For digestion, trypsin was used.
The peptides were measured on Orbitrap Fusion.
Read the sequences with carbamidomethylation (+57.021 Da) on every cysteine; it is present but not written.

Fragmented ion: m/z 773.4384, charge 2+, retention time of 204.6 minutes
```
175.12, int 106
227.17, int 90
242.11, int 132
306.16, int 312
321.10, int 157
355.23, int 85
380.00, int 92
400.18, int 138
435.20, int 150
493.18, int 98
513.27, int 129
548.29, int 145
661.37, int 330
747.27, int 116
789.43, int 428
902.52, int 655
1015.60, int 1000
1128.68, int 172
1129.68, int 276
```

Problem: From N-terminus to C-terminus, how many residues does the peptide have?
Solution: It contains 14 residues.

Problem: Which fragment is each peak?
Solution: 175.12 [y1 +R], 306.16 [y2 +M], 435.20 [y3 +E], 548.29 [y4 +L], 661.37 [y5 +L], 789.43 [y6 +Q], 902.52 [y7 +L], 1015.60 [y8 +L], 1128.68 [y9 +I], 242.11 [b3-H2O], 400.18 [b5-H2O], 513.27 [b6-H2O], 227.17 [int IL], 355.23 [int LLQ]

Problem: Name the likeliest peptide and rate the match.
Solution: GTTGTILLQLLEMR
How sure: secure
Close rivals: none found

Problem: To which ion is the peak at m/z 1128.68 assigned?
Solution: m/z 1128.68 is labelled y9, which refers to the last 9 residues (ILLQLLEMR), charge 1+.

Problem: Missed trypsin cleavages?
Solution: No missed sites.

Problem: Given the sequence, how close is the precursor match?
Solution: The m/z calculates to 773.4371, so the error is +1.7 ppm.

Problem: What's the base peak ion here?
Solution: The identity of the m/z 1015.60 peak is y8: the last 8 residues (LLQLLEMR), charge 1+.